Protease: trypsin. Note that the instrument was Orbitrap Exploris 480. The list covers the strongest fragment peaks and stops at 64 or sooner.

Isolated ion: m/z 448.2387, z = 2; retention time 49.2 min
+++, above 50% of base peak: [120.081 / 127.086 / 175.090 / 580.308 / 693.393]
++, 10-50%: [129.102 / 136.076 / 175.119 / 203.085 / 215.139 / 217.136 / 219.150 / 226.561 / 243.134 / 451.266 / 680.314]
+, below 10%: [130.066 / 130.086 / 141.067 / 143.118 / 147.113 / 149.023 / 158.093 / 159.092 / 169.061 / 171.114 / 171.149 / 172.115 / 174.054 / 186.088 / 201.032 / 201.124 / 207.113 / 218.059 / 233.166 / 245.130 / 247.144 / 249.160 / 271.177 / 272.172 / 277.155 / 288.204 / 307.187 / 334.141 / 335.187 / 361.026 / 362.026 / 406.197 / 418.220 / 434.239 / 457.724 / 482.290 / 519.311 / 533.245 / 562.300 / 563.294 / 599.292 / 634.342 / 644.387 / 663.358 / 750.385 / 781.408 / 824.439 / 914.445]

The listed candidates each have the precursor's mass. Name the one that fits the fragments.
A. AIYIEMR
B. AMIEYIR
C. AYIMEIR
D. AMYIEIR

Option B, AMIEYIR.

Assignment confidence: high, 99%
Assignments: 175.119 is y1 +R; 288.204 is y2 +I; 451.266 is y3 +Y; 580.308 is y4 +E; 693.393 is y5 +I; 824.439 is y6 +M; 203.085 is b2 +AM; 158.093 is y1-NH3; 271.177 is y2-NH3; 434.239 is y3-NH3; 562.300 is y4-H2O; 175.090 is a2; 215.139 is int. IE-CO; 217.136 is int. MI-CO; 243.134 is int. IE; 245.130 is int. MI; 249.160 is int. YI-CO; 277.155 is int. YI; 406.197 is int. IEY; 136.076 is Y immonium